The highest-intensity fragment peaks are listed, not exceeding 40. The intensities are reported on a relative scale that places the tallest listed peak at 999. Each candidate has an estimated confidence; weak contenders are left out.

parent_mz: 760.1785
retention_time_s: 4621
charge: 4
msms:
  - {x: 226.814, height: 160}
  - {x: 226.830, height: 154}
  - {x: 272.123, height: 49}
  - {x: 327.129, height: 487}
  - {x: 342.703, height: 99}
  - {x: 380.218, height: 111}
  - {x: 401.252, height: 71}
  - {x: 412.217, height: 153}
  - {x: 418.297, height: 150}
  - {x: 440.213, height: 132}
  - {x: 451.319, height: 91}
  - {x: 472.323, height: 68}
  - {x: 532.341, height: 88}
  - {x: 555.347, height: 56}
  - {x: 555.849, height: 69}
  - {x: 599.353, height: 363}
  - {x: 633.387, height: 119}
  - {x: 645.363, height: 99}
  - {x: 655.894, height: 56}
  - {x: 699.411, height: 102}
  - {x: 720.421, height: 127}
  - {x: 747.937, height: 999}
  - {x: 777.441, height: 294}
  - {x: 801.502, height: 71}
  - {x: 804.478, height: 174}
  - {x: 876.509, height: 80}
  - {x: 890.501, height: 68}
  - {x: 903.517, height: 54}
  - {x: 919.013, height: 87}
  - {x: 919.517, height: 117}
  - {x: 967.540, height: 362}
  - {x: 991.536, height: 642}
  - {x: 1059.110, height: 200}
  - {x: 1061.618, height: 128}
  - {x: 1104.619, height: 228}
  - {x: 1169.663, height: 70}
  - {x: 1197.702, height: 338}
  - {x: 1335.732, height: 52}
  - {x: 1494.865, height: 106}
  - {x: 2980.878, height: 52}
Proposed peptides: {"[TMTpro]-LNTSGVDLPGGDLPSLPGIEHGK[TMTpro]R": "99%"}
Calculated monoisotopic mass: 3036.6853 Da
Mass error: -0.1 ppm
Share of listed intensity explained: 78%
Backbone bonds with an ion: 16 of 23
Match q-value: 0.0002
Protein match: Uncharacterized protein (Bd0523, Q6MQE7)
Protein positions: 367-390
Species: Bdellovibrio bacteriovorus
Observed mass: 3036.685 Da
Stretches of unproven order: G11-D12, P17-E20, H21-R24
Fragment matches: int GVD (272.123), int PGGD (327.129), y4^2+ (401.252), b1 (418.297), int PGGDL (440.213), b2 (532.341), y8^2+ (599.353), b3 (633.387), y16^3+ (645.363), y9^2+ (655.894), y10^2+ (699.411), b4 (720.421), y11^2+ (747.937), b5 (777.441), y4 (801.502), y12^2+ (804.478), b6 (876.509), y14^2+ (890.501), y15^2+ (919.013), y15^2+ M+1 (919.517), y16^2+ (967.540), b7 (991.536), b8 (1104.619), y8 (1197.702), y11 (1494.865)

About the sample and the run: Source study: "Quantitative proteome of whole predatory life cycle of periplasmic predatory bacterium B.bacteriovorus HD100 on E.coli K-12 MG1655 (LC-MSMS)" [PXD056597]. This sample is of Bdellovibrio bacteriovorus HD100 origin. Sample conditions: strain: HD100 and K-12 MG1655; material: cell pellet; genotype: wild type; medium: Ca/HEPES buffer. Cleavage enzyme: trypsin. Instrument of acquisition: Orbitrap Fusion Lumos.